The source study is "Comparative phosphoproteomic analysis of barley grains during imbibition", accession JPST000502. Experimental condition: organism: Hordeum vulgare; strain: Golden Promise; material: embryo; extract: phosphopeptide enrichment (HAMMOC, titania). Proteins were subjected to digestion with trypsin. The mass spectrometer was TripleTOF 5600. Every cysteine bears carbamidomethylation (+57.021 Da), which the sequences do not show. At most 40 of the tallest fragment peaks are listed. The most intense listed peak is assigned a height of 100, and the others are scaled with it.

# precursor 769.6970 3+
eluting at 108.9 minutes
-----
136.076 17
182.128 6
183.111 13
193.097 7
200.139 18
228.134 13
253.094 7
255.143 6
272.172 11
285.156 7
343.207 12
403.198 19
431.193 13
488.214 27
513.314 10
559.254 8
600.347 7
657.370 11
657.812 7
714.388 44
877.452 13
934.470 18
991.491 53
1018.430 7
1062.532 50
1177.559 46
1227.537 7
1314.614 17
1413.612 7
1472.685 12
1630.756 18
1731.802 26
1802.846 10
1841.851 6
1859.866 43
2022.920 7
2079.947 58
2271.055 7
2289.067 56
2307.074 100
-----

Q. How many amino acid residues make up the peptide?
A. The peptide is 25 residues long.

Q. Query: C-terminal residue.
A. R, arginine.

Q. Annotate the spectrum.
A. {"272.172": "y2 +PR", "343.207": "y3 +A", "513.314": "y5 +GI", "600.347": "y6 +S", "657.370": "y7 +G", "714.388": "y8 +G", "877.452": "y9 +Y", "934.470": "y10 +G", "991.491": "y11 +G", "1062.532": "y12 +A", "1177.559": "y13 +D", "1314.614": "y14 +H", "657.812": "y14(2+)", "1472.685": "y16 +GT", "1630.756": "y18 +GT", "1731.802": "y19 +T", "1802.846": "y20 +A", "1859.866": "y21 +G", "2022.920": "y22 +Y", "2079.947": "y23 +G", "228.134": "b2 +QV", "285.156": "b3 +G", "255.143": "y2-17", "1841.851": "y21-18", "431.193": "b4-17", "488.214": "b5-17", "559.254": "b6-17", "1227.537": "b13-18", "1413.612": "b16-17", "200.139": "a2", "2307.074": "prec", "253.094": "internal HD", "136.076": "Y immonium"}

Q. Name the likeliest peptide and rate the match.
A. QVGYGATGTGTHDAGGYGGSGIAPR
How sure: firm, 99%

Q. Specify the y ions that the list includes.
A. y2, y3, y5, y6, y7, y8, y9, y10, y11, y12, y13, y14, y16, y18, y19, y20, y21, y22 and y23.

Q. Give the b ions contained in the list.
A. b2 and b3.

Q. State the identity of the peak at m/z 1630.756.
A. The ion y18 accounts for m/z 1630.756: the last 18 residues (GTGTHDAGGYGGSGIAPR), charge 1+.